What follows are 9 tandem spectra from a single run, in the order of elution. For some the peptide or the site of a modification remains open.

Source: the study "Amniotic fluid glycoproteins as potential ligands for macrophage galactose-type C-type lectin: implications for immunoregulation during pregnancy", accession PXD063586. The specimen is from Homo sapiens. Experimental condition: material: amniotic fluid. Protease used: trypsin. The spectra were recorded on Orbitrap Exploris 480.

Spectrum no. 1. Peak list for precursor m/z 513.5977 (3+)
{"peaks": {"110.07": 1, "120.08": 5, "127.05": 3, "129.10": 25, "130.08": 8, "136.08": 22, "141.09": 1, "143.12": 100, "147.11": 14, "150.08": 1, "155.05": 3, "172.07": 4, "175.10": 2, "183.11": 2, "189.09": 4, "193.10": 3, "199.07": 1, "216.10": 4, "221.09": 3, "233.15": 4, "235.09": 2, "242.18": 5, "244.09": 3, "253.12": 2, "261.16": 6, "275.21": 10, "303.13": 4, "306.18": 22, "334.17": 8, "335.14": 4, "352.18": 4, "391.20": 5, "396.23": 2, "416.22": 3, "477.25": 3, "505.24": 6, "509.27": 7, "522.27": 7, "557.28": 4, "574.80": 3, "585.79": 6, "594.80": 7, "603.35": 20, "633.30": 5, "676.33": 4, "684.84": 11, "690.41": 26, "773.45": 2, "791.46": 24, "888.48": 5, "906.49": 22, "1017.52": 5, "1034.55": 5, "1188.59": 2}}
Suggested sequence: (+57.02)-IYGNQDTSSQLKK
ID confidence: 90%
Other possibilities: none in contention
Assigned peaks: y2 = 275.21, y6 = 690.41, y7 = 791.46, y7²⁺ = 396.23, y8 = 906.49, y9 = 1034.55, y10²⁺ = 574.80, y12²⁺ = 684.84, b3 = 391.20, b4 = 505.24, b5 = 633.30, y7-H2O = 773.45, y8-H2O = 888.48, y9-NH3 = 1017.52, y9-NH3²⁺ = 509.27, y11-NH3 = 1188.59, y11-NH3²⁺ = 594.80, y12-NH3²⁺ = 676.33, a1 = 143.12, a2 = 306.18, a4 = 477.25, int(GN) = 172.07, int(YG-CO) = 193.10, int(SQ) = 216.10, int(YG) = 221.09, int(QD) = 244.09, int(YGN) = 335.14, int(SSQL) = 416.22, immonium Y = 136.08

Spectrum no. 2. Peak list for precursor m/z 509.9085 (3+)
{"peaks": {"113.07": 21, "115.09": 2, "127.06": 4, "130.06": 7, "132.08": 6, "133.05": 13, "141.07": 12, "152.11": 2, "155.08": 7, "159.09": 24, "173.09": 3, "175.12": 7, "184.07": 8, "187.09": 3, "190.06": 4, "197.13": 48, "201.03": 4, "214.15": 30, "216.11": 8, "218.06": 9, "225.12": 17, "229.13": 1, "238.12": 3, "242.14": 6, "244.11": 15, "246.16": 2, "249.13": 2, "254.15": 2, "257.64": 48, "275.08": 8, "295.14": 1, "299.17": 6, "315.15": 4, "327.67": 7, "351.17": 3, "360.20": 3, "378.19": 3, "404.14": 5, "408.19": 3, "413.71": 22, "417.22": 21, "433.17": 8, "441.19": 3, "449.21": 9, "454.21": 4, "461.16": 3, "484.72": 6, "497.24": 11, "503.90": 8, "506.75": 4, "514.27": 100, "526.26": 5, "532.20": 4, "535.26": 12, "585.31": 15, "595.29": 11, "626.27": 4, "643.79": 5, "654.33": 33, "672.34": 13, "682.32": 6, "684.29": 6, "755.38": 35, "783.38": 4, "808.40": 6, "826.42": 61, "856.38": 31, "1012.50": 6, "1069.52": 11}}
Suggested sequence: QLGC(+57.02)GWATS(-18.01)APGNAR
ID confidence: 50%
Other possibilities: QLGC(+57.02)GWAT(-18.01)SAPGNAR, 40%
Assigned peaks (first sequence): y1 = 175.12, y2 = 246.16, y3 = 360.20, y4 = 417.22, y5 = 514.27, y5²⁺ = 257.64, y6 = 585.31, y7 = 654.33, y7²⁺ = 327.67, y8 = 755.38, y8²⁺ = 378.19, y9 = 826.42, y9²⁺ = 413.71, y10 = 1012.50, y10²⁺ = 506.75, y11 = 1069.52, y11²⁺ = 535.26, y13²⁺ = 643.79, b3 = 299.17, y2-NH3 = 229.13, y5-NH3 = 497.24, y5-NH3²⁺ = 249.13, y9-H2O = 808.40, y11-H2O²⁺ = 526.26, b2-NH3 = 225.12, b4-H2O = 441.19, b6-H2O = 684.29, b8-H2O = 856.38, a2 = 214.15, int(S(-18.01)A-CO) = 113.07, int(S(-18.01)A) = 141.07, int(PG) = 155.08, int(AT) = 173.09, int(GC(+57.02)-CO) = 190.06, int(GW-CO) = 216.11, int(GC(+57.02)) = 218.06, int(S(-18.01)AP) = 238.12, int(GW) = 244.11, int(GC(+57.02)G) = 275.08, int(S(-18.01)APG) = 295.14, int(GWA) = 315.15, int(GC(+57.02)GW) = 461.16, immonium W = 159.09

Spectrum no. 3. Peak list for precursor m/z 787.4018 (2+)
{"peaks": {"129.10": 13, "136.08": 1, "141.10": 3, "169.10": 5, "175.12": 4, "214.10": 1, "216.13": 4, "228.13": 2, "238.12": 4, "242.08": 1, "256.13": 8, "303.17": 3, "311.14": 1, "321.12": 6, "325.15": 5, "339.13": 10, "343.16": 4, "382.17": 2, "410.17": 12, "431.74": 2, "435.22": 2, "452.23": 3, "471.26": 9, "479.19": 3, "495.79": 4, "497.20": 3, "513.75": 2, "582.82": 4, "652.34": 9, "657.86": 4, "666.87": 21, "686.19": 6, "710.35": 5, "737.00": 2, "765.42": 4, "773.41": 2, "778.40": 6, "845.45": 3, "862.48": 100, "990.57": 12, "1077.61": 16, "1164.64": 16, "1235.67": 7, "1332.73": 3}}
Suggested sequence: GD(-18.01)SPASSKPISINYR
ID confidence: 50%
Other possibilities: GDS(-18.01)PASSKPISINYR, 40%
Assigned peaks (first sequence): y3 = 452.23, y5 = 652.34, y6 = 765.42, y7 = 862.48, y7²⁺ = 431.74, y8 = 990.57, y8²⁺ = 495.79, y9 = 1077.61, y10 = 1164.64, y10²⁺ = 582.82, y11 = 1235.67, y12 = 1332.73, y12²⁺ = 666.87, b3 = 242.08, b4 = 339.13, b5 = 410.17, b6 = 497.20, y7-NH3 = 845.45, y12-H2O²⁺ = 657.86, b4-H2O = 321.12, b6-H2O = 479.19, a4 = 311.14, a5 = 382.17, precursor-H2O²⁺ = 778.40, int(PA-CO) = 141.10, int(PA) = 169.10, int(SK) = 216.13, int(IN) = 228.13, int(SPA-H2O) = 238.12, int(SPA) = 256.13, int(SSK) = 303.17, int(SPAS) = 343.16, int(PASSK) = 471.26, immonium Y = 136.08

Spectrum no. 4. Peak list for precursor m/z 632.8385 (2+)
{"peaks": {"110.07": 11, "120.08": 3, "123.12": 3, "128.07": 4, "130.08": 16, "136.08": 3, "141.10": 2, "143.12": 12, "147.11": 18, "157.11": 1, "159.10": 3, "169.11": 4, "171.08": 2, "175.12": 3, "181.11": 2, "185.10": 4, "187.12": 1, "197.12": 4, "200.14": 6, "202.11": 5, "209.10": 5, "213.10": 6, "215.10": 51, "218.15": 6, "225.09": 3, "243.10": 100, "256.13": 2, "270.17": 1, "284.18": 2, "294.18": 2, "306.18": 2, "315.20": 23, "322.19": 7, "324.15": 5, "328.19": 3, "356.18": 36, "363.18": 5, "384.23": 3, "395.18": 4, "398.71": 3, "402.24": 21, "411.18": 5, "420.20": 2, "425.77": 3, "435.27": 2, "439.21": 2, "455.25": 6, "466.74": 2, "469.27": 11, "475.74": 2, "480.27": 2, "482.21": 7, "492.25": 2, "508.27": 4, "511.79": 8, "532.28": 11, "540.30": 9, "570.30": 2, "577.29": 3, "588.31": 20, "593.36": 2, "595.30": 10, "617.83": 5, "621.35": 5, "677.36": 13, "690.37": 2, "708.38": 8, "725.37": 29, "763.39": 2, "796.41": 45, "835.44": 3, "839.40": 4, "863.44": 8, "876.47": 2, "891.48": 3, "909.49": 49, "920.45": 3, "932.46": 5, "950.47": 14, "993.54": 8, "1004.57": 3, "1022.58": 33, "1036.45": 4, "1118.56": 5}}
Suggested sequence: (+26.02)-SEILAHWSPAK
ID confidence: 80%
Other possibilities: something else, 20%
Assigned peaks: y1 = 147.11, y2 = 218.15, y3 = 315.20, y4 = 402.24, y5 = 588.31, y6 = 725.37, y7 = 796.41, y7²⁺ = 398.71, y8 = 909.49, y8²⁺ = 455.25, y9 = 1022.58, y9²⁺ = 511.79, b2 = 243.10, b3 = 356.18, b4 = 469.27, b5 = 540.30, b6 = 677.36, b7 = 863.44, b8 = 950.47, b8²⁺ = 475.74, b10 = 1118.56, y2-H2O = 200.14, y4-H2O = 384.23, y5-H2O = 570.30, y8-H2O = 891.48, y9-H2O = 1004.57, b2-H2O = 225.09, b8-H2O = 932.46, b8-H2O²⁺ = 466.74, a2 = 215.10, a3 = 328.19, a7 = 835.44, int(AH-CO) = 181.11, int(AH) = 209.10, int(HW) = 324.15, int(AHW) = 395.18, int(HWS) = 411.18, int(ILAH) = 435.27, int(AHWS) = 482.21, int(LAHW) = 508.27, immonium H = 110.07

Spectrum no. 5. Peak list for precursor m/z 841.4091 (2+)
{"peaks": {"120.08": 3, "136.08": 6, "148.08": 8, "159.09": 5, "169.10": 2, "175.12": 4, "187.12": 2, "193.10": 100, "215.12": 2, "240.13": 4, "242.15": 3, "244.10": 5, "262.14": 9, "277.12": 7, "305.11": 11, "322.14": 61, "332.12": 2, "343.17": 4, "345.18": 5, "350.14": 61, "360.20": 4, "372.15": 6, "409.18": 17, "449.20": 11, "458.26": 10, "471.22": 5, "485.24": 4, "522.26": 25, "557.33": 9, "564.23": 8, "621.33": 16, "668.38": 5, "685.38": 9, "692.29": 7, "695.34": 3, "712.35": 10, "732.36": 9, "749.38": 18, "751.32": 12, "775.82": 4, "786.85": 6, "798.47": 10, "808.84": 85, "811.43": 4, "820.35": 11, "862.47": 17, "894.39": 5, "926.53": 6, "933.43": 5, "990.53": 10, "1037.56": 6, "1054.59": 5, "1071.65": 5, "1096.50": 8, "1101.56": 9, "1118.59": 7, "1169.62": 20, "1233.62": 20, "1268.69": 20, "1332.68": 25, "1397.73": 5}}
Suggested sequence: (+57.02)-YEVDQQIQVLM(+15.99)DK
ID confidence: 50%
Other possibilities: YE(+57.02)VDQQIQVLM(+15.99)DK, 20%; something else, 30%
Assigned peaks (first sequence): y2 = 262.14, y3 = 409.18, y4 = 522.26, y5 = 621.33, y6 = 749.38, y7 = 862.47, y8 = 990.53, y9 = 1118.59, y10 = 1233.62, y11 = 1332.68, b2 = 350.14, b3 = 449.20, b4 = 564.23, b5 = 692.29, b6 = 820.35, b7 = 933.43, y3-CH4SO = 345.18, y4-CH4SO = 458.26, y5-CH4SO = 557.33, y6-NH3 = 732.36, y7-CH4SO = 798.47, y8-CH4SO = 926.53, y9-CH4SO = 1054.59, y9-NH3 = 1101.56, y10-CH4SO = 1169.62, y11-CH4SO = 1268.69, y12-CH4SO = 1397.73, b2-H2O = 332.12, a1 = 193.10, a2 = 322.14, int(QI) = 242.15, int(VLM(+15.99)) = 360.20, int(DQQ) = 372.15, int(VDQQ) = 471.22, int(DQQI) = 485.24, immonium Y = 136.08

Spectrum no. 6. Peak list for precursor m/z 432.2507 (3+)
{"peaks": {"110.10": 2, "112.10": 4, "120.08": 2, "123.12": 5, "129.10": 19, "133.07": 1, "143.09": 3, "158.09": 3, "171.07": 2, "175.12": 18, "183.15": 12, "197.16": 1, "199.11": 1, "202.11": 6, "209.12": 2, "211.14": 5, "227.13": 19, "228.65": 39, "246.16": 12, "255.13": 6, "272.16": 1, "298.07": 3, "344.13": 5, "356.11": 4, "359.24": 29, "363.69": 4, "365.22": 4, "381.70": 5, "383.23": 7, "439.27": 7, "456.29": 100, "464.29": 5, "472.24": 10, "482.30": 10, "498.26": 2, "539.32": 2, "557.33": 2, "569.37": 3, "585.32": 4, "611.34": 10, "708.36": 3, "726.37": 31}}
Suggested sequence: (+26.02)-DLKVEDIPLAR
ID confidence: 85%
Other possibilities: something else, 15%
Assigned peaks: y1 = 175.12, y2 = 246.16, y3 = 359.24, y4 = 456.29, y4²⁺ = 228.65, b2 = 255.13, b3 = 383.23, b4 = 482.30, b5 = 611.34, b6 = 726.37, b6²⁺ = 363.69, y1-NH3 = 158.09, y4-NH3 = 439.27, b3-H2O = 365.22, b4-H2O = 464.29, b6-H2O = 708.36, int(IP-CO) = 183.15, int(IP) = 211.14, int(KVED) = 472.24

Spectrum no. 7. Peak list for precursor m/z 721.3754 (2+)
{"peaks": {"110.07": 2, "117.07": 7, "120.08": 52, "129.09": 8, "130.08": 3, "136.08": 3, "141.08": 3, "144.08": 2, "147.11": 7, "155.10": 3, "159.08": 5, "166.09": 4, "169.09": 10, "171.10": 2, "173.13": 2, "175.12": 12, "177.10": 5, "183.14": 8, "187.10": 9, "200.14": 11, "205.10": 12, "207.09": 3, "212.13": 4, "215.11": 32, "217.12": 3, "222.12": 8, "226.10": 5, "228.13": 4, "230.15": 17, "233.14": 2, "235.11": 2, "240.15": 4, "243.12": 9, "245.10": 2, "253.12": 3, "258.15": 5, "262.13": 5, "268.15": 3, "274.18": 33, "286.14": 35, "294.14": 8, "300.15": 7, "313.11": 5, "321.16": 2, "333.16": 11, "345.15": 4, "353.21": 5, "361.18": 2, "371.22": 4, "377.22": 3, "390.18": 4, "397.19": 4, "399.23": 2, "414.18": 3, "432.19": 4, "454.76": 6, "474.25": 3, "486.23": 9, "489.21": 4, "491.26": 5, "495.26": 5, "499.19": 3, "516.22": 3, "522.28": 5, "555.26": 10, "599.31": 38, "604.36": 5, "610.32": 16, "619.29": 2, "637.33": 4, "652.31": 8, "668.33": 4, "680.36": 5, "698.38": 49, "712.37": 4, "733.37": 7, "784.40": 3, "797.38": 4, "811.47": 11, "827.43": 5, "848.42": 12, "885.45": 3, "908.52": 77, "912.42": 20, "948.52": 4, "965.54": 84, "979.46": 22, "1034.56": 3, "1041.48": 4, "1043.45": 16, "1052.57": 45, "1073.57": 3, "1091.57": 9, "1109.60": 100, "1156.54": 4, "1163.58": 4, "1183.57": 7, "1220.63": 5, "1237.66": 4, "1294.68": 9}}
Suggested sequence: FGQGSGPIVLD(-18.01)DVR
ID confidence: 45%
Other possibilities: FGQGSGPIVLDD(-18.01)VR, 45%
Assigned peaks (first sequence): y1 = 175.12, y2 = 274.18, y4 = 486.23, y5 = 599.31, y6 = 698.38, y7 = 811.47, y8 = 908.52, y8²⁺ = 454.76, y9 = 965.54, y10 = 1052.57, y11 = 1109.60, y12 = 1237.66, y13 = 1294.68, b2 = 205.10, b4 = 390.18, y9-NH3 = 948.52, y10-H2O = 1034.56, y12-NH3 = 1220.63, y12-H2O²⁺ = 610.32, b6-H2O = 516.22, a2 = 177.10, precursor-H2O²⁺ = 712.37, immonium F = 120.08

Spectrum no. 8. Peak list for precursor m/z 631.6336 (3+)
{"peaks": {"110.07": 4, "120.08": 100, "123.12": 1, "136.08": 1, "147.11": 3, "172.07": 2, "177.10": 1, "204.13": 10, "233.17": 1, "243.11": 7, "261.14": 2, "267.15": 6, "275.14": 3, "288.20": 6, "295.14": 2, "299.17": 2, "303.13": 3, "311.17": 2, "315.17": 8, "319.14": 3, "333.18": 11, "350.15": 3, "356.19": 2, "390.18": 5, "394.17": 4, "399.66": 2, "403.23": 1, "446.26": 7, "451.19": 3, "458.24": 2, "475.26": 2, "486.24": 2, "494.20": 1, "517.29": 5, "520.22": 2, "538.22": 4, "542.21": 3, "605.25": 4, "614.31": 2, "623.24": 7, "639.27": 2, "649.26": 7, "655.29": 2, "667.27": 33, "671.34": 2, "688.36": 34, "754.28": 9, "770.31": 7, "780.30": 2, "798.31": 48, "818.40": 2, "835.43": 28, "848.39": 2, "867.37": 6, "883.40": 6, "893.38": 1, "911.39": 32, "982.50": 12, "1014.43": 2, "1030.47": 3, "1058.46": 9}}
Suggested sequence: (+26.02)-TEHGSEMLFFGNAIEGK
ID confidence: 85%
Other possibilities: something else, 15%
Assigned peaks: y1 = 147.11, y2 = 204.13, y3 = 333.18, y4 = 446.26, y5 = 517.29, y7 = 688.36, y8 = 835.43, y9 = 982.50, b3 = 394.17, b4 = 451.19, b5 = 538.22, b6 = 667.27, b7 = 798.31, b7²⁺ = 399.66, b8 = 911.39, b9 = 1058.46, y3-H2O = 315.17, y6-NH3 = 614.31, y7-NH3 = 671.34, y8-NH3 = 818.40, b5-H2O = 520.22, b6-H2O = 649.26, b7-H2O = 780.30, b8-H2O = 893.38, a6 = 639.27, a7 = 770.31, a8 = 883.40, a9 = 1030.47, int(GN) = 172.07, int(FGN) = 319.14, int(GNAI) = 356.19, int(FGNA) = 390.18, immonium H = 110.07, immonium F = 120.08

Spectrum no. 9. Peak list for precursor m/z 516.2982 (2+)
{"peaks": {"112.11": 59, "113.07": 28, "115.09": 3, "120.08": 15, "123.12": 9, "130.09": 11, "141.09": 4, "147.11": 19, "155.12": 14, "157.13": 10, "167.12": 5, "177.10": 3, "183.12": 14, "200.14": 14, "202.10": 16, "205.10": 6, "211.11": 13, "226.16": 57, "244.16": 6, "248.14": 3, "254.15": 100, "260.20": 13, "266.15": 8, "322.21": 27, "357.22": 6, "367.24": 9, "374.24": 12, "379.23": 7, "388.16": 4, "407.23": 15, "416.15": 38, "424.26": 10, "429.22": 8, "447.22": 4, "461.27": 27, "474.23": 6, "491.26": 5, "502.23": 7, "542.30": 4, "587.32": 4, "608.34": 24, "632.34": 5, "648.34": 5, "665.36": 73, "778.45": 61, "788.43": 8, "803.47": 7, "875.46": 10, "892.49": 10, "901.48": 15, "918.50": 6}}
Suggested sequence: (+26.02)-INLGFSNLK
ID confidence: 90%
Other possibilities: none in contention
Assigned peaks: y1 = 147.11, y2 = 260.20, y3 = 374.24, y4 = 461.27, y5 = 608.34, y6 = 665.36, y7 = 778.45, y8 = 892.49, b2 = 254.15, b3 = 367.24, b4 = 424.26, y1-NH3 = 130.09, y3-NH3 = 357.22, y6-NH3 = 648.34, y8-NH3 = 875.46, b4-NH3 = 407.23, a1 = 112.11, a2 = 226.16, int(GF-CO) = 177.10, int(GF) = 205.10, immonium F = 120.08